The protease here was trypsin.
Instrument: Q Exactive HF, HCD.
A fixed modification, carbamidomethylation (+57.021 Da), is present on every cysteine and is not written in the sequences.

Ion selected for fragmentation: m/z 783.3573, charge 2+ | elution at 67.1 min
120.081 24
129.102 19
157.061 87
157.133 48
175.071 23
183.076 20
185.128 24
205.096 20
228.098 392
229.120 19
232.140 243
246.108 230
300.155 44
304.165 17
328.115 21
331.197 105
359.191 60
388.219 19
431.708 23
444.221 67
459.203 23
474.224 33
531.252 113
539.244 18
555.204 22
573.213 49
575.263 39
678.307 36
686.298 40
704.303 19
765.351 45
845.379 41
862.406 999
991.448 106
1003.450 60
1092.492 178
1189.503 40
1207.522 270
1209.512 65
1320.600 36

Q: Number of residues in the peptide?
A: 15 amino acid residues.

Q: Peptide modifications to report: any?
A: Modifications to report: none.

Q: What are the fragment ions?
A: 232.140 (y2) | 444.221 (y4) | 531.252 (y5) | 765.351 (y7) | 862.406 (y8) | 431.708 (y8²⁺) | 991.448 (y9) | 1092.492 (y10) | 1207.522 (y11) | 1320.600 (y12) | 175.071 (b2) | 246.108 (b3) | 359.191 (b4) | 474.224 (b5) | 575.263 (b6) | 704.303 (b7) | 845.379 (y8-NH3) | 1189.503 (y11-H2O) | 157.061 (b2-H2O) | 228.098 (b3-H2O) | 686.298 (b7-H2O) | 331.197 (a4) | 157.133 (int AI-CO) | 185.128 (int AI) | 229.120 (int ID) | 300.155 (int AID) | 120.081 (Imm-F)

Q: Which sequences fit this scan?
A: SSAIDTEPSFSPDGR (99%)

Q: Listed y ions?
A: y2, y4, y5, y7, y8, y9, y10, y11 and y12.

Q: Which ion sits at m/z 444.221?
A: The ion at m/z 444.221 is y4, corresponding to the last 4 residues (PDGR), charge 1+.